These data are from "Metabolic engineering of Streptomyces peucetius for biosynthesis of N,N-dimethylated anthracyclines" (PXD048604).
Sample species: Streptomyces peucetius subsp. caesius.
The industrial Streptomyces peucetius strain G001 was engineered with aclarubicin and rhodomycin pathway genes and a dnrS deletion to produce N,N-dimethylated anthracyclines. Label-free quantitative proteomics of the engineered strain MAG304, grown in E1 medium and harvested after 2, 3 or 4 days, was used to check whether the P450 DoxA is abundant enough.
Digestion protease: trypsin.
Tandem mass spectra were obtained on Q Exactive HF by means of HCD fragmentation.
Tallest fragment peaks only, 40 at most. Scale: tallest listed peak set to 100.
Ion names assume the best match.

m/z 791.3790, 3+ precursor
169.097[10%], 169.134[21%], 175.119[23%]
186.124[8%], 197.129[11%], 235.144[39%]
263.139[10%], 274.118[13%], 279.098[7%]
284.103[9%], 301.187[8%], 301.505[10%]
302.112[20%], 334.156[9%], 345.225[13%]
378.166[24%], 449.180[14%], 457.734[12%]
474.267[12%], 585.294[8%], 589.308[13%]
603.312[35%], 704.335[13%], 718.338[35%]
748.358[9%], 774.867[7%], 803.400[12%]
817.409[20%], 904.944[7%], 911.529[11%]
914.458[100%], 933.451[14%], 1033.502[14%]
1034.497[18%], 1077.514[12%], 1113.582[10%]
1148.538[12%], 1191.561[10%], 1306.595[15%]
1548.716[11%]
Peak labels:
169.134 internal PV-CO
175.119 y1
186.124 internal GK
197.129 internal PV
235.144 a2
263.139 b2
274.118 internal DW-CO
279.098 internal YD
302.112 internal DW
334.156 internal WF
345.225 y3
378.166 b3
449.180 internal DWF
457.734 y8(2+)
474.267 y4
585.294 y5-H2O
603.312 y5
718.338 y6
774.867 y14(2+)
817.409 y7
904.944 y16(2+)
914.458 y8
1077.514 y9
1191.561 y10
1306.595 y11
1548.716 y14
What it could be:
* VYDWFLGGKDNYPVDEELGR - 0.99
Modifications: none | Bond coverage: 14 of 19 | Protein: SAM-dependent methyltransferase (OGH68_32110, A0ABY6IF49) | Protein positions: 21-40 | Species: Streptomyces peucetius | Order not fixed by the main ion series: V1-Y2, F5-L6, G7-K9, L18-G19